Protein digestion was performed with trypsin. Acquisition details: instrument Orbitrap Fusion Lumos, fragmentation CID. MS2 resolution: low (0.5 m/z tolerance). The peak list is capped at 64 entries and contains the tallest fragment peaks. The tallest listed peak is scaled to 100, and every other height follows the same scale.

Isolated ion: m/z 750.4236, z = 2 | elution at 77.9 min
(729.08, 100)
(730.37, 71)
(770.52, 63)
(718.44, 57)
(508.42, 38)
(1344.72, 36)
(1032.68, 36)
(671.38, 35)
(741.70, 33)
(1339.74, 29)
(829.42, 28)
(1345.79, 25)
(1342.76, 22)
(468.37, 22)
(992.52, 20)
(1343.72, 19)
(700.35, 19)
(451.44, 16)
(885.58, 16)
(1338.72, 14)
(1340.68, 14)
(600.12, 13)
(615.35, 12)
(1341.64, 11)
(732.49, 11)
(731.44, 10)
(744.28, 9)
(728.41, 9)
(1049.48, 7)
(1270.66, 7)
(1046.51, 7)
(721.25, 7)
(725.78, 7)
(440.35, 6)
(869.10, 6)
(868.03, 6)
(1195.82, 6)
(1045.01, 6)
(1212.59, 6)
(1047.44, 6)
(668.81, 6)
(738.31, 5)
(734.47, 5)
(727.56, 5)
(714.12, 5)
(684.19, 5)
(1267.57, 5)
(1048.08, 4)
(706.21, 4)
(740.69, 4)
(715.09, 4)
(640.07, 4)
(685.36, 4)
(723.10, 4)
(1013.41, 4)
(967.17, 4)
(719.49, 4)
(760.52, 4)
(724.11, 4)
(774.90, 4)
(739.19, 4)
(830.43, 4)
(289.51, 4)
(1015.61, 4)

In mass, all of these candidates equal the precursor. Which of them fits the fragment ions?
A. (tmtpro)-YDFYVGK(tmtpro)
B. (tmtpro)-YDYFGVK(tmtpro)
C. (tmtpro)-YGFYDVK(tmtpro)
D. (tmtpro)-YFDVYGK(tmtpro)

It is D, (tmtpro)-YFDVYGK(tmtpro).

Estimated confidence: 0.99
Assignments: a1 (440.35), y1 (451.44), b1 (468.37), y2 (508.42), b2 (615.35), y3 (671.38), b3 (730.37), b3 M+1 (731.44), prec-H2O(2+) (741.70), y4 (770.52), b4 (829.42), b4 M+1 (830.43), y5 (885.58), b5 (992.52), y6-NH3 (1015.61), y6 (1032.68), b6 (1049.48)